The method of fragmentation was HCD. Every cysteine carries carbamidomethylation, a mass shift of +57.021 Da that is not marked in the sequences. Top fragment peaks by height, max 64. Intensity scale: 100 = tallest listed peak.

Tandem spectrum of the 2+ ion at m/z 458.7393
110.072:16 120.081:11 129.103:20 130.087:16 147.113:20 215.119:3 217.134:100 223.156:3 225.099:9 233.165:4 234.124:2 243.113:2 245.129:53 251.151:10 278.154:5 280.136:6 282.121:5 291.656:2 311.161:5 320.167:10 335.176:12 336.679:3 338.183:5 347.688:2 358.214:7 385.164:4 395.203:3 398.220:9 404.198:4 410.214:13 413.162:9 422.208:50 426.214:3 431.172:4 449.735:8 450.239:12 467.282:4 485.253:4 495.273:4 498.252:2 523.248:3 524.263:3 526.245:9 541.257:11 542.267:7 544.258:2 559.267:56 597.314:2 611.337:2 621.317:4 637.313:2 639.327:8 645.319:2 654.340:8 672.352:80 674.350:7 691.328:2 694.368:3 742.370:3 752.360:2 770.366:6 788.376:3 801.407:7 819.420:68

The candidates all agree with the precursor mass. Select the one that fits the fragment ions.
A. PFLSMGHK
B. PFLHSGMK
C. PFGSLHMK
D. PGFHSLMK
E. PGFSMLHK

B

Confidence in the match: 0.99
Labelled peaks:
immonium H 110.07
immonium F 120.08
y1-H2O 129.10
y1-NH3 130.09
y1 147.11
a2 217.13
internal LH-CO 223.16
internal HS 225.10
b2 245.13
internal LH 251.15
y2 278.15
y5 2+ 280.14
internal HSG 282.12
b5 2+ 291.66
b6-H2O 2+ 311.16
b6 2+ 320.17
y3 335.18
y6 2+ 336.68
internal LHS 338.18
b3 358.21
internal LHSG 395.20
internal FLH 398.22
y4-H2O 404.20
y7 2+ 410.21
internal HSGM 413.16
y4 422.21
parent-H2O 2+ 449.74
internal FLHS 485.25
b4 495.27
y5-H2O 541.26
y5 559.27
b6-H2O 621.32
b6 639.33
y6-H2O 654.34
y6 672.35
a7 742.37
b7-H2O 752.36
b7 770.37
y7-H2O 801.41
y7 819.42